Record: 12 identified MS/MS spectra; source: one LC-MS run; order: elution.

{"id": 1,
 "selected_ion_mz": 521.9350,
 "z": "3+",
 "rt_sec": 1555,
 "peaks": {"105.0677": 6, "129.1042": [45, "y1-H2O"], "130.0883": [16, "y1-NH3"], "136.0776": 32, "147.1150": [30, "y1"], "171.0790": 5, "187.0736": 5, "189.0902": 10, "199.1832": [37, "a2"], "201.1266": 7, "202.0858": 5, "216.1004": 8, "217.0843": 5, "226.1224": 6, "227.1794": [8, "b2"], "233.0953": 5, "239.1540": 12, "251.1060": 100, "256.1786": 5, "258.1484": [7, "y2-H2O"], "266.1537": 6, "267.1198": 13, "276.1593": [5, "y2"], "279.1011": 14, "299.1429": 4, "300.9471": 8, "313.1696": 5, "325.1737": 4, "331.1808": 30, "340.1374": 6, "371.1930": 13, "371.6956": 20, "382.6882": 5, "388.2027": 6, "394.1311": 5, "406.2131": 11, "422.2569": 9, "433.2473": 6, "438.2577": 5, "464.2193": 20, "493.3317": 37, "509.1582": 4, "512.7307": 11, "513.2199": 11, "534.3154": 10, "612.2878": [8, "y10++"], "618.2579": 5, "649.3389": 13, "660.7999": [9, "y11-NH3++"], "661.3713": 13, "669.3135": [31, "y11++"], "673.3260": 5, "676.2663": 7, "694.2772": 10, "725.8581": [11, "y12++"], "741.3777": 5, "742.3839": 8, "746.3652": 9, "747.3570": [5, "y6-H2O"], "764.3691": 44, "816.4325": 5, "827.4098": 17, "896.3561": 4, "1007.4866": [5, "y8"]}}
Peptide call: LINSENKEC[Carbamidomethyl]TVEK (prob. 99%)
Organism: Carnobacterium maltaromaticum

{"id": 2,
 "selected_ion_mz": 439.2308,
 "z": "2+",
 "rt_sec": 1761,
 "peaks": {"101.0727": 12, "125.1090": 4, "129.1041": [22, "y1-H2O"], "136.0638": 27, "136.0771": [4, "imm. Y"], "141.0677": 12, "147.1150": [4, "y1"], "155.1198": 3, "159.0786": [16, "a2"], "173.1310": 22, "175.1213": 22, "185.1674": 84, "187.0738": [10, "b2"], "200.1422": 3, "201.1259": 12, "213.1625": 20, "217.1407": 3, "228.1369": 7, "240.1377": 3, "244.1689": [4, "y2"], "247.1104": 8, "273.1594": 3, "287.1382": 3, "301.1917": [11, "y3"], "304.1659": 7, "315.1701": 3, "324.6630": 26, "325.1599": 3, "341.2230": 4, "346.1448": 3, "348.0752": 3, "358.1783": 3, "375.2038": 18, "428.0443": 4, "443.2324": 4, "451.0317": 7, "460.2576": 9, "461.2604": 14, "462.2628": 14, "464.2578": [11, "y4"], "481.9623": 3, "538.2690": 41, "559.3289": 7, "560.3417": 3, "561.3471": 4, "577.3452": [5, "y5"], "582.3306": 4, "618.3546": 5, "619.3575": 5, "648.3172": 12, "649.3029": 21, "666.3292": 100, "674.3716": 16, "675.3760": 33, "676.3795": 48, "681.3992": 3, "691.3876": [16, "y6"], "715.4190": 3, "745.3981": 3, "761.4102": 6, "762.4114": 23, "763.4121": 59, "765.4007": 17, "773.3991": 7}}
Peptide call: GENIYGPK (prob. 90%)
Organism: Carnobacterium maltaromaticum

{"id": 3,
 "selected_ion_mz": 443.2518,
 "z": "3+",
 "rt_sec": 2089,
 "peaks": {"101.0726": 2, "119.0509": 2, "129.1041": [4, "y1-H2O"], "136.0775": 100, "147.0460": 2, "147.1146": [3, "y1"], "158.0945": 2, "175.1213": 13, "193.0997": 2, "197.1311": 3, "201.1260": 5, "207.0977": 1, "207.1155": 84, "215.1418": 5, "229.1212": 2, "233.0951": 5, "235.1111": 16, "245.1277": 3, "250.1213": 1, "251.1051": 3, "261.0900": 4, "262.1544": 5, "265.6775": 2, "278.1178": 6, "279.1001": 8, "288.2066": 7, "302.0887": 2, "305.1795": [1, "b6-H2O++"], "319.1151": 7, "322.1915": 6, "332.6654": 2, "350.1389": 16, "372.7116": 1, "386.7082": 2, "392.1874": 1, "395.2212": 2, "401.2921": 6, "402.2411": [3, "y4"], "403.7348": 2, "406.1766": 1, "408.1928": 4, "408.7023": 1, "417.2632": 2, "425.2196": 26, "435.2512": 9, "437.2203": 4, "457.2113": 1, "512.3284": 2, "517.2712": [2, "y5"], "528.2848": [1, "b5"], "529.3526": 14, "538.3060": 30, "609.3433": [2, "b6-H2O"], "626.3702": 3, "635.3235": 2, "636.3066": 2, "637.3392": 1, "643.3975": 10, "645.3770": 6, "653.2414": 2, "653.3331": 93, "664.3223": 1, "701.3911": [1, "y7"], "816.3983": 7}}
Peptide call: NKEGVVAIDPTGK (prob. 90%)
Organism: Carnobacterium maltaromaticum

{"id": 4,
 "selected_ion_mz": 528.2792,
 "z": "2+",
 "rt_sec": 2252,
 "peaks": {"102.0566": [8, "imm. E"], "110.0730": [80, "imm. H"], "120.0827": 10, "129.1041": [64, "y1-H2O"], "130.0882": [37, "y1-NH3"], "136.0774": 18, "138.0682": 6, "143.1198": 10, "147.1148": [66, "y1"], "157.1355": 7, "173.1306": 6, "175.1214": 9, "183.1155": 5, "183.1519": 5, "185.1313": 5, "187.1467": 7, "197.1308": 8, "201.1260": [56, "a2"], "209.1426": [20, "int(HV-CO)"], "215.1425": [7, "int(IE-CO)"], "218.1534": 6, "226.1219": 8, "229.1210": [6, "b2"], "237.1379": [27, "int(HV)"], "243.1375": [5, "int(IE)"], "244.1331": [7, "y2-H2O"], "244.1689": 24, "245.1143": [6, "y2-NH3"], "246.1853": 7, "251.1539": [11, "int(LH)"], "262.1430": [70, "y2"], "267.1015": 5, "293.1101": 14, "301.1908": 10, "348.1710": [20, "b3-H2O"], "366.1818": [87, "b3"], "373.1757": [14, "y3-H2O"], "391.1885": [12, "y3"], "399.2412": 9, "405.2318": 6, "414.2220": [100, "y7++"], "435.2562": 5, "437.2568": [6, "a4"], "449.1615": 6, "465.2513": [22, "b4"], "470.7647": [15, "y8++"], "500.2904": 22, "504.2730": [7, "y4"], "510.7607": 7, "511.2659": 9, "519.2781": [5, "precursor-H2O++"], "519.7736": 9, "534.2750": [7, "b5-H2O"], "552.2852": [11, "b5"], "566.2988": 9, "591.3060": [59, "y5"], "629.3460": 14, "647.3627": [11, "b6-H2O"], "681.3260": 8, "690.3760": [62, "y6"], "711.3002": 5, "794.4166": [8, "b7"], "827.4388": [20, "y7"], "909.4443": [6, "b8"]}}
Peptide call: DLHVSIEDK (prob. 99%)
Organism: Carnobacterium maltaromaticum

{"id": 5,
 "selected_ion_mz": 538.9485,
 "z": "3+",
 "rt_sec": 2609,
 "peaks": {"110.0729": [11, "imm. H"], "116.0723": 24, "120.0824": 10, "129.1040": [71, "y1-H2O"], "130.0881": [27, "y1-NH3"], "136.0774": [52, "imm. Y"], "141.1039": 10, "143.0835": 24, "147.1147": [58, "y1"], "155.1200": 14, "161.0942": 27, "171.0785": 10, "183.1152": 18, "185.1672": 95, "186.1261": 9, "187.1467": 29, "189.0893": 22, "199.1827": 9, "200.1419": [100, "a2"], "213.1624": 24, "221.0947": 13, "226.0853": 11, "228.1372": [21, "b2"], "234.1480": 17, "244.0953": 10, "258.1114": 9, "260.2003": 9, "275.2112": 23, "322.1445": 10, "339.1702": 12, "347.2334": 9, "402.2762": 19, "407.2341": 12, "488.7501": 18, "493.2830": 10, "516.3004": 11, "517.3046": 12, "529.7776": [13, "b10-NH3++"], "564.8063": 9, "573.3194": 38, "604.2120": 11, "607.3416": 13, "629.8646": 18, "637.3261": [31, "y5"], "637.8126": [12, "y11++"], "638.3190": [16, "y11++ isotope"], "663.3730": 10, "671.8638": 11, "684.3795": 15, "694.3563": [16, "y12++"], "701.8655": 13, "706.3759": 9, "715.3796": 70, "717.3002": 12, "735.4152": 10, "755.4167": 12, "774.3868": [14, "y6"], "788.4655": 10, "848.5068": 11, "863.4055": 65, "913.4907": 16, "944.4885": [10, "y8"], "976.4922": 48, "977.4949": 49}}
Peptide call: NILDNTGIHPETYK (prob. 90%)

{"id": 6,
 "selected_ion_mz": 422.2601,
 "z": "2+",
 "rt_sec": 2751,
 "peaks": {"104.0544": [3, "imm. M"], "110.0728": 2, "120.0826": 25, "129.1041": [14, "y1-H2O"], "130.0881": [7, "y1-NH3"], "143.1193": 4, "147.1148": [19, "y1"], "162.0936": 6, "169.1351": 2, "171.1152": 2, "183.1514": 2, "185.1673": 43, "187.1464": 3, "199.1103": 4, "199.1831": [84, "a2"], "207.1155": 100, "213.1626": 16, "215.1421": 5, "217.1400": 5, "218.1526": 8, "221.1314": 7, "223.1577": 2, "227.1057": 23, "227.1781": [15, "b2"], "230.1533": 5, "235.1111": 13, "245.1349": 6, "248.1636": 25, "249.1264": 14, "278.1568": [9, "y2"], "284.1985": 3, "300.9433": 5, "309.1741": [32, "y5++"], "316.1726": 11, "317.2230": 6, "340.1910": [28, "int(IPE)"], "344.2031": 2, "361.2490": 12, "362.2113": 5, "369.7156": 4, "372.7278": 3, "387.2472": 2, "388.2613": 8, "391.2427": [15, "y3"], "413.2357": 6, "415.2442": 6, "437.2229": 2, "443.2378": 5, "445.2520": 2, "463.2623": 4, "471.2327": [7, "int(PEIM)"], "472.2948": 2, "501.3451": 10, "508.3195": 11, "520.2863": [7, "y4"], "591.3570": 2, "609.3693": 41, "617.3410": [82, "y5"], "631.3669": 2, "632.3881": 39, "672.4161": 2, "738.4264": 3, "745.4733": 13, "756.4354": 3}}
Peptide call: LIPEIMK (prob. 98%)
Organism: Carnobacterium maltaromaticum
Looks chimeric with: VLMLAVAK (2+, m/z 422.78): b2 = 213.1626 | y2 = 218.1526 | y3 = 317.2230 | b3 = 344.2031 | y4 = 388.2613 | y5 = 501.3451 | y6 = 632.3881 | y7 = 745.4733

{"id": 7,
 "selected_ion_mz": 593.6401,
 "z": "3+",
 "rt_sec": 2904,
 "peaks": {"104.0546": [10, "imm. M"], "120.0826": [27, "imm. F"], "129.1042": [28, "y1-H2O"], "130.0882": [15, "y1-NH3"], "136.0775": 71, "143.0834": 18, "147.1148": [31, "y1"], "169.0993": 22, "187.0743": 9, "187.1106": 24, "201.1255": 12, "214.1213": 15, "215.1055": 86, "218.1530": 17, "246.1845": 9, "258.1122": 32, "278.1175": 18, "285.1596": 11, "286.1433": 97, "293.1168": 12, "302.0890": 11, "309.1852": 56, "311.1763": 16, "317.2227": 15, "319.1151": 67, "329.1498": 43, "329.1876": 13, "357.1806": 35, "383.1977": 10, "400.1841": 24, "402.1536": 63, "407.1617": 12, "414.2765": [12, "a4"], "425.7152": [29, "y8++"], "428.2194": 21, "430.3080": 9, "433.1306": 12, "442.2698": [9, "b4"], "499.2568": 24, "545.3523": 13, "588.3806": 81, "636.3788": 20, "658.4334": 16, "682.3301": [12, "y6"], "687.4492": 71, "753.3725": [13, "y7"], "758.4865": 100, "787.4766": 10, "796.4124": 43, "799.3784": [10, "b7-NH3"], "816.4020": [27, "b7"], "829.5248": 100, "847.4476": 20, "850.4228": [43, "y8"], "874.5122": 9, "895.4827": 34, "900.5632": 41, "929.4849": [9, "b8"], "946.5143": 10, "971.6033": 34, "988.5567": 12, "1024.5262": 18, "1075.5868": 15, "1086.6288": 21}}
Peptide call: KAIEEMNIPAGEAFMK (prob. 90%)
Organism: Carnobacterium maltaromaticum
Looks chimeric with: VDAAAAVGTLVAK (2+, m/z 593.35): b2 = 215.1055 | y2 = 218.1530 | b3 = 286.1433 | y3 = 317.2227 | b4 = 357.1806 | b5 = 428.2194 | y4 = 430.3080 | b6 = 499.2568 | y6 = 588.3806 | y7 = 687.4492 | y8 = 758.4865 | y9 = 829.5248 | y10 = 900.5632 | y11 = 971.6033 | y12 = 1086.6288

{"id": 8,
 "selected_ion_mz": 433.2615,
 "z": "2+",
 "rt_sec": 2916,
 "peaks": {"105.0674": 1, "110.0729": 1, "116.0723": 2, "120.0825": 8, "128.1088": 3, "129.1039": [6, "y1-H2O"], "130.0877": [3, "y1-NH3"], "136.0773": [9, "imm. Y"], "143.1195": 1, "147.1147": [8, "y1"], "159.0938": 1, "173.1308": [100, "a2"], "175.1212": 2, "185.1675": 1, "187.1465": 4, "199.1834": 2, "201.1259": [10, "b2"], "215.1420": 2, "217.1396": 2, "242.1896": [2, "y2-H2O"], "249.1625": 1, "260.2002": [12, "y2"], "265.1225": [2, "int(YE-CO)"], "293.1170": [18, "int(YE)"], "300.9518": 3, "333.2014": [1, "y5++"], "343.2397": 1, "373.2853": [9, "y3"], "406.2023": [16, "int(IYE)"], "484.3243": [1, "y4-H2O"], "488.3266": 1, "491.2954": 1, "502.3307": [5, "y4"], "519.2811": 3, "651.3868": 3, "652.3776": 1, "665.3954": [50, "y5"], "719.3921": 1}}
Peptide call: SIYEILK (prob. 99%)

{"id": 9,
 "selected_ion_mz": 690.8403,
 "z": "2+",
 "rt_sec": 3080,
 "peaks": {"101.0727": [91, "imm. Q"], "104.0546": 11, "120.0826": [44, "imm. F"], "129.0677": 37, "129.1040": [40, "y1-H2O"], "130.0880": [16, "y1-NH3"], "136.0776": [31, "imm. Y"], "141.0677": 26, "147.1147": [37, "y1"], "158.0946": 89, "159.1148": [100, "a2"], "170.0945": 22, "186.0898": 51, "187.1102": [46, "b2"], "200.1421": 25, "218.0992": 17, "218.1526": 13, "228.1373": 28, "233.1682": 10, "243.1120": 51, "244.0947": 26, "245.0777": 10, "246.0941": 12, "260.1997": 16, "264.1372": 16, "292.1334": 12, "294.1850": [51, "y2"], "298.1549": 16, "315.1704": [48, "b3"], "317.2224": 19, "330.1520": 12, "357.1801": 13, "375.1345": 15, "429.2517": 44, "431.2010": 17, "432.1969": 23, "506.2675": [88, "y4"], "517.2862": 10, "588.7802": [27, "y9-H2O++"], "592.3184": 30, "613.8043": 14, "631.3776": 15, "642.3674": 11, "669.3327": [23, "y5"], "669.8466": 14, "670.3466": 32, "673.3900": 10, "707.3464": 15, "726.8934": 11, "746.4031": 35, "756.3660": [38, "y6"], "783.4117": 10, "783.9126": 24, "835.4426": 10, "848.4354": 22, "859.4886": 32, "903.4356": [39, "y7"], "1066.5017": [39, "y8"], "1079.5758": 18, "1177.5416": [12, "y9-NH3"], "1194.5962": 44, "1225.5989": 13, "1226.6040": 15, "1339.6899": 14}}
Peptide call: SVQYFSYPDFK (prob. 99%)
Organism: Carnobacterium maltaromaticum

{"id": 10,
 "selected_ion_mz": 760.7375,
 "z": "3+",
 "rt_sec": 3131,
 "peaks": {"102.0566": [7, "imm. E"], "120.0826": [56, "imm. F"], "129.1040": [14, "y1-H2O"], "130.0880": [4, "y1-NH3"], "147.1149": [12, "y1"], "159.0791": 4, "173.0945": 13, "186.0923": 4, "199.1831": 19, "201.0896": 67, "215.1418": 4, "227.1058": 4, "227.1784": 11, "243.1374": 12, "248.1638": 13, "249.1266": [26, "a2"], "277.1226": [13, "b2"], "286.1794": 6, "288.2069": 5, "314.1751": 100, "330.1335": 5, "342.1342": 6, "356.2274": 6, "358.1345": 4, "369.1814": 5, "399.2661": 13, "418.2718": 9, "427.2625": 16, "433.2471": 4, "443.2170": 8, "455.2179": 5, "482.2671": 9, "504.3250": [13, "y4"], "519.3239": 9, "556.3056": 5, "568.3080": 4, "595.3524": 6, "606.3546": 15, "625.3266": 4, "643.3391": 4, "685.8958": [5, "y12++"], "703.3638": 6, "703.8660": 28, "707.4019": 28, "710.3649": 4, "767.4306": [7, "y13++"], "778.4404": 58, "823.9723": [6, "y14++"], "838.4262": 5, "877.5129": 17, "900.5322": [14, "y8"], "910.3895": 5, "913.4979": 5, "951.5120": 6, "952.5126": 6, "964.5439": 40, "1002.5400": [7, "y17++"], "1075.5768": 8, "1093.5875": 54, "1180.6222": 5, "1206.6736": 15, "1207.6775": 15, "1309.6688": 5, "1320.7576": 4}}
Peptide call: FEDNQLYINDKPVAEPFLK (prob. 90%)
Organism: Carnobacterium maltaromaticum
Looks chimeric with: AELIESVATSTGLTK (2+, m/z 760.42): b2 = 201.0896 | y2 = 248.1638 | b3 = 314.1751 | y4 = 418.2718 | b4 = 427.2625 | y5 = 519.3239 | b5 = 556.3056 | y6 = 606.3546 | b6 = 643.3391 | y7 = 707.4019 | y8 = 778.4404 | y9 = 877.5129 | y10 = 964.5439 | y11 = 1093.5875 | y12 = 1206.6736

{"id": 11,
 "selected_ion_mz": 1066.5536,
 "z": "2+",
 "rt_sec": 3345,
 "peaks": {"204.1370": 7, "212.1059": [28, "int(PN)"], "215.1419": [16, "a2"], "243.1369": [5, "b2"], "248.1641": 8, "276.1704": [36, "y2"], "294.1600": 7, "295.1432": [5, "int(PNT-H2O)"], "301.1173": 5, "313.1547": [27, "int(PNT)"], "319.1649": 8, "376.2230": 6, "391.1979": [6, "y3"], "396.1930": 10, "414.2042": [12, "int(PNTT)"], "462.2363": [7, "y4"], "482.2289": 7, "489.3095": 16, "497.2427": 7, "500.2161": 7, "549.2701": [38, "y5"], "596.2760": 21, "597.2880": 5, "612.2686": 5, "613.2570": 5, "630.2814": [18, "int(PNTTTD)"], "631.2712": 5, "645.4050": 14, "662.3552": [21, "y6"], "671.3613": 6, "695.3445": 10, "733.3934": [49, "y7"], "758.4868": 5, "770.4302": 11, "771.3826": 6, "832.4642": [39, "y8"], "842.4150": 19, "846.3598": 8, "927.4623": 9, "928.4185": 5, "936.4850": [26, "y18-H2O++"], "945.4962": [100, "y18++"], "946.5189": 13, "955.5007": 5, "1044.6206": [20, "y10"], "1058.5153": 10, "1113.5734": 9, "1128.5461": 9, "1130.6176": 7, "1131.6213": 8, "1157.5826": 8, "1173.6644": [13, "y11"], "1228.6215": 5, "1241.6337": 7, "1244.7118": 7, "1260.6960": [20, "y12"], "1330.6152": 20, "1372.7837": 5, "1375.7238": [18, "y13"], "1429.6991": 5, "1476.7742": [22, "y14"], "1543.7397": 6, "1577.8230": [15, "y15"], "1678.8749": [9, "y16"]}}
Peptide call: EIPNTTTDSEVIVALSADTR (prob. 99%)
Organism: Carnobacterium maltaromaticum

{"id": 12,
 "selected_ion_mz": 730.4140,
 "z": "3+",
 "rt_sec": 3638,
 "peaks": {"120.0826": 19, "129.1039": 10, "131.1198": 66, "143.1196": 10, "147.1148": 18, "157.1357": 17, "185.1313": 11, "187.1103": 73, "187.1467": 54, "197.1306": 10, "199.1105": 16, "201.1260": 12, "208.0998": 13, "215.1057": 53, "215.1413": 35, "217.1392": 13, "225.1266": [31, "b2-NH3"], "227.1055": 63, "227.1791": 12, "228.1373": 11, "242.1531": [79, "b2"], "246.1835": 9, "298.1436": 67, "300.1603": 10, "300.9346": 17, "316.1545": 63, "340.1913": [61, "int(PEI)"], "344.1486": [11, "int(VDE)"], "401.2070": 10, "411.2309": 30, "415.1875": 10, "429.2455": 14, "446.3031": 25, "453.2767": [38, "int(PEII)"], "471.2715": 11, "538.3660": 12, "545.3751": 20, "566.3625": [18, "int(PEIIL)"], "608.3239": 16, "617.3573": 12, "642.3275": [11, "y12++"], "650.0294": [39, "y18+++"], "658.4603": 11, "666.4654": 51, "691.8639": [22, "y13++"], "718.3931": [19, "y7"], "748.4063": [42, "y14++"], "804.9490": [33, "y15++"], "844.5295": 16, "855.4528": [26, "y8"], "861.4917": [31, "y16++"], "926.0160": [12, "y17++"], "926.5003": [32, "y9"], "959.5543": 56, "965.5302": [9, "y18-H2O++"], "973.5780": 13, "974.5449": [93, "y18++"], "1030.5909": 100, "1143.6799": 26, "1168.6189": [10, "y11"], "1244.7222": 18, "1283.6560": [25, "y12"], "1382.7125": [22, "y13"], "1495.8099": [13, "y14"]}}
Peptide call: LQPEIILVDELAHTNALGSR (prob. 99%)
Organism: Carnobacterium maltaromaticum
Looks chimeric with: DVTLADDAIVSLVK (2+, m/z 729.92): y1 = 147.1148 | b2 = 215.1057 | y2 = 246.1835 | b3 = 316.1545 | y4 = 446.3031 | y5 = 545.3751 | y6 = 658.4603 | y8 = 844.5295 | y9 = 959.5543 | y10 = 1030.5909 | y11 = 1143.6799 | y12 = 1244.7222

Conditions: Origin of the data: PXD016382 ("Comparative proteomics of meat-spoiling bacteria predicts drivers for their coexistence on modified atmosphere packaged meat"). Conditions of this sample: material: bacterial cells; medium: meat simulation medium; time: exponential growth phase. Cleaved with trypsin. Fragmentation by HCD; spectra measured on Q Exactive HF-X.